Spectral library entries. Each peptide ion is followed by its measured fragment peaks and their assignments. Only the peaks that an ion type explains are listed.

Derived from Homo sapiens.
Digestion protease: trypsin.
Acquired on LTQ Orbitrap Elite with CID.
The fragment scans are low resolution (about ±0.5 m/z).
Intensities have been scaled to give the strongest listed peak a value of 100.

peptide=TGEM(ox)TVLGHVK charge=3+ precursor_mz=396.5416
159.04 10 b2
246.22 4 y2
277.23 37 y5(2+)
288.25 7 b3
435.19 4 b4
440.27 72 y4
441.42 25 y4+i
450.92 17 y8(2+)
471.97 10 b9(2+)
506.49 27 y9-H2O(2+)
515.44 25 y9(2+)
521.51 9 b10(2+)
536.26 17 b5
543.92 56 y10(2+)
553.39 100 y5
554.36 31 y5+i
617.25 20 b6-H2O
618.28 5 b6-H2O+i
635.30 15 b6
Estimated confidence: 99%